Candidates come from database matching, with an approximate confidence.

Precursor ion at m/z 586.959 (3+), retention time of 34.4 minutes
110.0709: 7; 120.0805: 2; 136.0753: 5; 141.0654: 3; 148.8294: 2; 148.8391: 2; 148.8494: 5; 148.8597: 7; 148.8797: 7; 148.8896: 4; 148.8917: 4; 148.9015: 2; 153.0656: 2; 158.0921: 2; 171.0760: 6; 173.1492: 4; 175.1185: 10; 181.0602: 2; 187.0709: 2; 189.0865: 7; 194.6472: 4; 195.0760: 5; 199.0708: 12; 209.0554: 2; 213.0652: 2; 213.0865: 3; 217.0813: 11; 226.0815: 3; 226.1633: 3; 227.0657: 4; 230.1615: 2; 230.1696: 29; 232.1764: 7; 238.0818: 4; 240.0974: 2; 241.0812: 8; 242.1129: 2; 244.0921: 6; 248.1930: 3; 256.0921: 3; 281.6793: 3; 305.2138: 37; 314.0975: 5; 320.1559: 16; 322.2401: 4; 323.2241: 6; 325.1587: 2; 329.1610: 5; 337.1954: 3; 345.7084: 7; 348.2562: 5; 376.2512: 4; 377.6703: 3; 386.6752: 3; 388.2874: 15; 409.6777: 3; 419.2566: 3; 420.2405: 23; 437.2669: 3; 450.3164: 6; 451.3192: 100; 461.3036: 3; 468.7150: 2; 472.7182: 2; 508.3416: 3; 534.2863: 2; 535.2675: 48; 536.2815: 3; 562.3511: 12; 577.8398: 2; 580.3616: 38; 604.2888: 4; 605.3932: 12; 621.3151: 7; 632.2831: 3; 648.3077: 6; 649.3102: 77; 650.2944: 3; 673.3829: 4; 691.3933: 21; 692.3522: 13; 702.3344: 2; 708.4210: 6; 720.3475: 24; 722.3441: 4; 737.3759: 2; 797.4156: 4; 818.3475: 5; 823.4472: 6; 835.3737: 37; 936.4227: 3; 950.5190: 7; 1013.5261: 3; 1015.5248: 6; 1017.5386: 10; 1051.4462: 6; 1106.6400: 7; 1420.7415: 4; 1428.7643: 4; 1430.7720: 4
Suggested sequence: [TMTpro]-DDNADTDQEK[TMTpro] 99%
Modified residues: a TMTpro tag on the N-terminus and a TMTpro tag on K10 | Molecular formula: C59[13C]14H117N15[15N]4O30 | Monoisotopic mass: 1757.8565 Da | Cleavages seen: 9 of 9 | Protein: Kinesin-like protein KIF21A (Kif21a, Q9QXL2) | Neutral mass: 1757.855 Da | Order taken from the database: none
Peak assignments:
ion	m/z
y1	451.3192
b3	649.3102
b2	535.2675
y2	580.3616
tag ion	305.2138
b5	835.3737
b4	720.3475
b1	420.2405
y3-NH3	691.3933
a4	692.3522
internal DT-H2O	199.0708
y2-H2O	562.3511
internal DT	217.0813
internal DT-CO	189.0865
y3-H2O++	345.7084
a3	621.3151
y3	708.4210
b7	1051.4462
internal DQ	244.0921
y4	823.4472
b5-NH3	818.3475
y8-NH3++	604.2888
y2-H2O++	281.6793
b3-NH3	632.2831
y1++	226.1633
b6	936.4227
b4-H2O	702.3344
internal AD	187.0709

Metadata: Sample: Mus musculus. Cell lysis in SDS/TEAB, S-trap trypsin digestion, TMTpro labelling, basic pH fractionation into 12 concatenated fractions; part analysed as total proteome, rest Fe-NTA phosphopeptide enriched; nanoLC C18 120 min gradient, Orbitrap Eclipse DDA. Experimental condition: material: chondrocytes; extract: total protein (unenriched); fraction: 05. Protein digestion was performed with trypsin.